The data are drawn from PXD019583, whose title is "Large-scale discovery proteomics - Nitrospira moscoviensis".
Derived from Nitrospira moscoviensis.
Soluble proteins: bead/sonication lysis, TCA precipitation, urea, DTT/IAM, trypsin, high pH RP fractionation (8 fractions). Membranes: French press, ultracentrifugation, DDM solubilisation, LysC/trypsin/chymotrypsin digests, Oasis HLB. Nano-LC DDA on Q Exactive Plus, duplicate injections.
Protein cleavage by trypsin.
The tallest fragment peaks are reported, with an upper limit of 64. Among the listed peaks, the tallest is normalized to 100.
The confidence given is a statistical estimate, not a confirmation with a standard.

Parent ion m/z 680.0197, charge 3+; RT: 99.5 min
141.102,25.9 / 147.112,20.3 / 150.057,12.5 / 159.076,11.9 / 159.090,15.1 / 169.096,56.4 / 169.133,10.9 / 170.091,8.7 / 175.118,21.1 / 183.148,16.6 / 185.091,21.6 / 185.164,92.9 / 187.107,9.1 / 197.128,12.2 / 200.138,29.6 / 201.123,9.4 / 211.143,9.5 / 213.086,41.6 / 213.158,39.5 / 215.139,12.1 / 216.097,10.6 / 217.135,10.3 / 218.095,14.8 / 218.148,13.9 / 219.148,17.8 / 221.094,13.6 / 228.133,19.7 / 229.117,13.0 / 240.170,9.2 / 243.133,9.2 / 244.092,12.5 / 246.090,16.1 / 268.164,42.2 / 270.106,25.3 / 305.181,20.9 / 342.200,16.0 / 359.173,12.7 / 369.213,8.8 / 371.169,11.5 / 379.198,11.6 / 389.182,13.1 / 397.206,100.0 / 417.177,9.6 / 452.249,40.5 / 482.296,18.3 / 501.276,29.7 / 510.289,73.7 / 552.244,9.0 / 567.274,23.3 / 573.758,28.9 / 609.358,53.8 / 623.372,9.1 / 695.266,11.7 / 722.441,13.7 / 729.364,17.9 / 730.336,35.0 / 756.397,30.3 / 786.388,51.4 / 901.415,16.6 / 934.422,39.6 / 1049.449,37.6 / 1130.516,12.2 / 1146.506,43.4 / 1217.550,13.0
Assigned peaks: y1+ 147.112 | a2+ 185.164 | y2-H2O+ 200.138 | y2-NH3+ 201.123 | b2+ 213.158 | y2+ 218.148 | internal-PAV 268.164 | internal-PDG 270.106 | y3+ 305.181 | internal-VEI 342.200 | internal-PAVE 397.206 | internal-PDGF 417.177 | y4+ 452.249 | internal-PAVEI 510.289 | y5+ 567.274 | y10++ 573.758 | b6+ 609.358 | internal-PDGFYD 695.266 | b7+ 722.441 | y6+ 730.336 | y8+ 934.422 | y9+ 1049.449 | y10+ 1146.506 | y11+ 1217.550
Possible identities: {"VLPAVEIVAPDGFYDFSAK": "98%"}
Molecular formula: C97H144N20O28; Monoisotopic mass: 2037.0459 Da; Mass error: -4.2 ppm; Explained intensity: 55%; Bond coverage: 13 of 18; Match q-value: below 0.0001; Precursor neutral mass: 2037.037 Da; Order not shown by the fragments: V1-L2, P3-E6, G12-F13